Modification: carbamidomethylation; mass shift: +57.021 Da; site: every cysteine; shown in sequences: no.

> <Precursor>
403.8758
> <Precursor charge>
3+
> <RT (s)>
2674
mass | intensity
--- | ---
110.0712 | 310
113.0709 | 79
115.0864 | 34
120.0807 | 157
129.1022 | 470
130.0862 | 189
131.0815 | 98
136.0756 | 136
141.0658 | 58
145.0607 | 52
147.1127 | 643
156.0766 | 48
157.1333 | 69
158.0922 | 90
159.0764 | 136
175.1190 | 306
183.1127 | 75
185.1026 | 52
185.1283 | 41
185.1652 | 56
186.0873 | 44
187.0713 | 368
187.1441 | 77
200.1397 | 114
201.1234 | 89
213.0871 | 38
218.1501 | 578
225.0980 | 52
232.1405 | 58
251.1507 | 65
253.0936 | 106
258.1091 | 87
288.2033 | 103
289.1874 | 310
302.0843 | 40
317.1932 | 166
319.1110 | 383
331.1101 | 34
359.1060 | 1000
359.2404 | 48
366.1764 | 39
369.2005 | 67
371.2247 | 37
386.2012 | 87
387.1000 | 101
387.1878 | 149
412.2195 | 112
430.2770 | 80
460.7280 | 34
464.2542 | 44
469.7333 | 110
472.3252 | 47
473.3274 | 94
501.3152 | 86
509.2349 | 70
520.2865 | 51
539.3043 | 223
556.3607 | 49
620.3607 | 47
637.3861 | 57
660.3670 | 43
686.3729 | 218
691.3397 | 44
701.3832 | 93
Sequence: GTIDHFGLHGR
Probability: 99%
Competing matches: none found
PTMs: none
Elemental formula: C53H80N18O15
Theoretical neutral mass: 1208.6051 Da
Precursor error: +0.4 ppm
Matched intensity: 25%
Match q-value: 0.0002
Observed mass: 1208.606 Da
Ion assignments:
110.0712	imm H
175.1190	y1
539.3043	y5
686.3729	y6
120.0807	imm F
387.1878	b4
159.0764	b2
412.2195	y7 2+
469.7333	y8 2+
131.0815	a2
158.0922	y1-NH3
369.2005	y3
141.0658	b2-H2O
232.1405	y2
185.1026	y3 2+
366.1764	internal IDH
460.7280	y8-H2O 2+

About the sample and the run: Protease used: trypsin. Acquisition details: instrument Orbitrap Exploris 480, fragmentation HCD.